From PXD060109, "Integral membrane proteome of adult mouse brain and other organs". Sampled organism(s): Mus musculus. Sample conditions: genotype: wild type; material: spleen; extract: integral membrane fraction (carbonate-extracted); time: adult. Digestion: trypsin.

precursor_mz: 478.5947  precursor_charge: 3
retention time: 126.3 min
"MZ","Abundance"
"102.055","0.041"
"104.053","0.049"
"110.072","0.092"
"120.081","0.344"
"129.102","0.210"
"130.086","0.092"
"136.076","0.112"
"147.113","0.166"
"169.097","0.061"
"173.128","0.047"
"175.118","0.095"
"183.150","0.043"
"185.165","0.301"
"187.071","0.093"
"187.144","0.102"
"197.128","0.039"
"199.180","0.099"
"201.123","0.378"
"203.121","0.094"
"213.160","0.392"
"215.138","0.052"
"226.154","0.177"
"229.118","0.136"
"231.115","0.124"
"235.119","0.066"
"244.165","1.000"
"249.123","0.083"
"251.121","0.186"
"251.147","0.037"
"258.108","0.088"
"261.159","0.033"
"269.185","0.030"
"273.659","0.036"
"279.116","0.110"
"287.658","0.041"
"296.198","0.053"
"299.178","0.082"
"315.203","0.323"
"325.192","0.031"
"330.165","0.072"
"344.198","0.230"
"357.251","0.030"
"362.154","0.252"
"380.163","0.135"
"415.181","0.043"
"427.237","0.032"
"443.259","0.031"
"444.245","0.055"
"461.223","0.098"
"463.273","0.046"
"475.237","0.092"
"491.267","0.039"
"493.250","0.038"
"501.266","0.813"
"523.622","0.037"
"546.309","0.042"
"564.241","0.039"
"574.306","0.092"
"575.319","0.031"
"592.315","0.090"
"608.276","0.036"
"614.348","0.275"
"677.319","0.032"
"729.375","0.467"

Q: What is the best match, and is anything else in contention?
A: IVMFTIDIGEAPK
Confidence: 99%
Could also be: none close

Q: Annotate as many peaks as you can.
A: 244.165 -> y2 | 501.266 -> y5 | 729.375 -> y7 | 213.160 -> b2 | 201.123 -> internal ID-28 | 120.081 -> F immonium | 315.203 -> y3 | 185.165 -> a2 | 614.348 -> y6 | 362.154 -> internal MFT-18 | 344.198 -> b3 | 129.102 -> y1-18 | 251.121 -> internal MF-28 | 226.154 -> y2-18 | 147.113 -> y1 | 229.118 -> internal ID | 380.163 -> internal MFT | 231.115 -> internal VM | 279.116 -> internal MF | 187.144 -> internal TI-28 | 203.121 -> internal VM-28 | 187.071 -> internal GE | 130.086 -> y1-17 | 574.306 -> b5-18 | 592.315 -> b5 | 258.108 -> internal GEA | 249.123 -> internal FT | 330.165 -> internal TID | 169.097 -> internal AP | 444.245 -> y4 | 215.138 -> internal TI | 104.053 -> M immonium | 463.273 -> a4 | 415.181 -> internal DIGE | 102.055 -> E immonium | 197.128 -> internal TI-18 | 491.267 -> b4 | 493.250 -> internal MFTI

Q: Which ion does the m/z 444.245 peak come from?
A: What appears at m/z 444.245 is y4, namely the last 4 residues (EAPK), charge 1+.

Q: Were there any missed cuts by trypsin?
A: None.

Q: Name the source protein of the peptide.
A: Transmembrane emp24 domain-containing protein 2 (Tmed2, Q9R0Q3), residues 105 to 117.